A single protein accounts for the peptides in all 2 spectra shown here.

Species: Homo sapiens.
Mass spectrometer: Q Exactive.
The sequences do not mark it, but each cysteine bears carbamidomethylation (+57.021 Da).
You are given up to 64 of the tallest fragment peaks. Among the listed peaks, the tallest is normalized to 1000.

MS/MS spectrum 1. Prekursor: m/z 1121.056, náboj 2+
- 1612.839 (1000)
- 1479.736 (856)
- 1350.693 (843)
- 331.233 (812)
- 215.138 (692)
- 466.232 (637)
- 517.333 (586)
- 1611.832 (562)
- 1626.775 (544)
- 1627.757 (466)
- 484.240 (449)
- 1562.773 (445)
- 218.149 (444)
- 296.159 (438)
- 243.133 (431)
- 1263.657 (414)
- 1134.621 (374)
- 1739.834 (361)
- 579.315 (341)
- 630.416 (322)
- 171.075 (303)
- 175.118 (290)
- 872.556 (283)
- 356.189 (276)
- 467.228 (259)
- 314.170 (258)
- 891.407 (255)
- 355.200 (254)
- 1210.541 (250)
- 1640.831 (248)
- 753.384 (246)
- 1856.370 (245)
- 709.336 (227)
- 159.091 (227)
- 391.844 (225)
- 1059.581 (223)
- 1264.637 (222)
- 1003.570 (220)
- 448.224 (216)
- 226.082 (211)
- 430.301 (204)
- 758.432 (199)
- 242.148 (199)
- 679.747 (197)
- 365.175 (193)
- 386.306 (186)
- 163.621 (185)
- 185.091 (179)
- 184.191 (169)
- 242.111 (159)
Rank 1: EIASTLM(ox)ESEMMEILSVLAK
Est. probability: 99%
Other candidates: none
Labelled peaks:
215.138 a2
218.149 y2
243.133 b2
296.159 b3-H2O
314.170 b3
331.233 y3
430.301 y4
484.240 b5-H2O
517.333 y5
630.416 y6
891.407 b8
1134.621 y10
1263.657 y11
1350.693 y12
1479.736 y13
1562.773 y14-CH4SO
1626.775 y14
1627.757 y14 M+1

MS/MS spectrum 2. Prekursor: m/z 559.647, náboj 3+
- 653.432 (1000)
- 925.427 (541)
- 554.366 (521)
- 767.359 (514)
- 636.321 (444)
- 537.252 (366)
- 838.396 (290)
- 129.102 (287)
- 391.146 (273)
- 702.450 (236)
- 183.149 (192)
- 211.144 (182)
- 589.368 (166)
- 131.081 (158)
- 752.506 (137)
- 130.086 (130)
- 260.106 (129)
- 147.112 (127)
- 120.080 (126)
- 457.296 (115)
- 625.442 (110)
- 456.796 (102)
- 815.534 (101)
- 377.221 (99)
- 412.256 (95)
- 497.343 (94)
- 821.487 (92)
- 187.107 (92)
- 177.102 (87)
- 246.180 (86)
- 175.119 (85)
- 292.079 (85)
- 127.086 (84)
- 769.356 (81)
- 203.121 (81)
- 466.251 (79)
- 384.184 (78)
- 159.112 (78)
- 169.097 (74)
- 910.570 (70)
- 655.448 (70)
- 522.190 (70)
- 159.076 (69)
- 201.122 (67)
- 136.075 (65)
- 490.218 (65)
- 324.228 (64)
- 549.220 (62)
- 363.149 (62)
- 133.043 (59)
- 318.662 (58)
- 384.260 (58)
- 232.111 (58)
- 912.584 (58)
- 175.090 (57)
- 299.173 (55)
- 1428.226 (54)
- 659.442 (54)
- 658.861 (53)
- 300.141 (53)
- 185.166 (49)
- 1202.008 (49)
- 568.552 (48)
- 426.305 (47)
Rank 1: KLLAAGVVSAMVCMVK
Est. probability: 99%
Other candidates: none
Labelled peaks:
129.102 y1-H2O
130.086 y1-NH3
131.081 SA-CO internal
133.043 immonium C(cam)
147.112 y1
159.076 SA internal
159.112 VS-CO internal
169.097 VS-H2O internal
187.107 VS internal
232.111 VC-CO internal
246.180 y2
260.106 VC internal
292.079 CM internal
299.173 AAGV internal
318.662 y5^2+
377.221 y3
384.184 y6^2+
391.146 MVC internal
426.305 b4
490.218 VCMV internal
497.343 b5
522.190 MVCM internal
537.252 y4
554.366 b6
625.442 a7
636.321 y5
653.432 b7
752.506 b8
767.359 y6
838.396 y7
910.570 b10
925.427 y8

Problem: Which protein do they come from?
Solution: Protein unc-45 homolog A (UNC45A, Q9H3U1).

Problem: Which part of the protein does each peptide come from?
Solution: KLLAAGVVSAMVCMVK (638-653), EIASTLMESEMMEILSVLAK (895-914).

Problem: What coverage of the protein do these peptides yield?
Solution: 36 of 944 residues (4%).